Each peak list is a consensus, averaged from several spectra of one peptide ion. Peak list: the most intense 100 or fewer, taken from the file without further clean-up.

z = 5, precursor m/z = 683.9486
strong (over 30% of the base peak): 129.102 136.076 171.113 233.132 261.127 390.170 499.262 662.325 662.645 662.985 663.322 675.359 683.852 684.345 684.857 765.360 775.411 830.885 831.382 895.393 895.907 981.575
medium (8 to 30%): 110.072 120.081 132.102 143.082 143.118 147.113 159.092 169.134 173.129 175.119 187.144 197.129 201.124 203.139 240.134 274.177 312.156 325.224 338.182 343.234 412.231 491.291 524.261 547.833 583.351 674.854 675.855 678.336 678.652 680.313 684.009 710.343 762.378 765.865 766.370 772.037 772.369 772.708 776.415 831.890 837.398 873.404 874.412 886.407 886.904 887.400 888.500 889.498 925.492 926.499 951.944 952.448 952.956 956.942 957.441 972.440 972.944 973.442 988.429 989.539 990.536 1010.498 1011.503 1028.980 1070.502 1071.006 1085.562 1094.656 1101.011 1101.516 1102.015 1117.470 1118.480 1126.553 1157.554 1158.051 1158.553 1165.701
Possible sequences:
1) IGSIGVM[+15.9949]M[+15.9949]SHVSYAGHLAQAGVDITLIYSGAHK: 0.90
Chemical formula: C150H239N41O46S2
Monoisotopic mass: 3414.7064 Da
Matched intensity: 27%
Order not shown by the fragments: I1-G2, S3-D23, G30-H32
Peak assignments: 147.113 y1, 412.231 y4, 499.262 y5, 662.325 y6, 775.411 y7, 888.500 y8, 989.539 y9, 171.113 b2, 1157.554 b23++, 772.037 b23+++, 129.102 y1-H2O, 338.182 y3-NH3, 240.134 b3-H2O, 143.118 a2, 491.291 int(TLIY), 110.072 H immonium, 136.076 Y immonium, 663.322 y6 isotope, 772.369 b23+++ isotope, 772.708 b23+++ 2nd isotope, 776.415 y7 isotope, 889.498 y8 isotope, 990.536 y9 isotope, 1158.051 b23++ isotope, 1158.553 b23++ 2nd isotope

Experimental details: Species: Escherichia coli. Fragmented by HCD.